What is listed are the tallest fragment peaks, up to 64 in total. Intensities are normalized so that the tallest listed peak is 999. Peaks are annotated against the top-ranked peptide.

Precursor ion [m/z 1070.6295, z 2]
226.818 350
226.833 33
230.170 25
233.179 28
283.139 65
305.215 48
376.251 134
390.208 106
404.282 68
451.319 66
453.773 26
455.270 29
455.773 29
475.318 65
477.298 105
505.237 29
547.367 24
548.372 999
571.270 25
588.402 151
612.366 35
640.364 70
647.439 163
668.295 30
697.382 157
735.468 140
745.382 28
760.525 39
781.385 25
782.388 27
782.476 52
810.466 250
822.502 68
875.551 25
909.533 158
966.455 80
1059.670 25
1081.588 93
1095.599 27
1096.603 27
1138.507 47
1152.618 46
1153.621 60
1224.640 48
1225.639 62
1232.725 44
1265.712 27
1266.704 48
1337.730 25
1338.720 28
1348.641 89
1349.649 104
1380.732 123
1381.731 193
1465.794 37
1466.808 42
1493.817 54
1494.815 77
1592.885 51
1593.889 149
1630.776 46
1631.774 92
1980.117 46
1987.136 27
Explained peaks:
whole tag 305.22
b1+ 376.25
y1+ 451.32
b2+ 477.30
y2+ 548.37
a3+ 612.37
b3+ 640.36
y3+ 647.44
b4+ 697.38
y4+ 760.53
a5+ 782.48
b5+ 810.47
y5+ 875.55
b6+ 909.53
y7+ 1059.67
b8+ 1081.59
b9+ 1152.62
b9+ 13C 1153.62
b10+ 1265.71
b11+ 1380.73
b11+ 13C 1381.73
b12+ 1493.82
b12+ 13C 1494.82
b13+ 1592.89
Best hit: (tmtpro)-ATYGIVGDALDIVPK(tmtpro)
Conf.: 99%
Alternatives: none close
Elemental formula: C86[13C]14H164N18[15N]4O28; Monoisotopic mass: 2139.2437 Da; Precursor mass error: +0.4 ppm; Matched intensity: 56%; Neutral mass: 2139.244 Da
Probable second peptide in the scan: (tmtpro)-VALFSTGDELQLPGQPLGDGQIYDTNR, charge 3, m/z 1070.22; its peaks: y3+ 390.21, b2+ 475.32, y4+ 505.24, b3+ 588.40, y5+ 668.30, b4+ 735.47, y6+ 781.39, b5+ 822.50, b8+ 1095.60, y10+ 1138.51, b9+ 1224.64, b10+ 1337.73, y12+ 1348.64, y15+ 1630.78

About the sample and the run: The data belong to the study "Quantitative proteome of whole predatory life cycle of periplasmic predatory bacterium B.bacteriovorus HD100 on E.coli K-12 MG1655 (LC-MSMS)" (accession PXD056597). Sampled organism(s): Bdellovibrio bacteriovorus HD100. The sample: strain: HD100 and K-12 MG1655; material: cell pellet; genotype: wild type; medium: Ca/HEPES buffer. Protein cleavage by trypsin. Analysis was carried out on Orbitrap Fusion Lumos.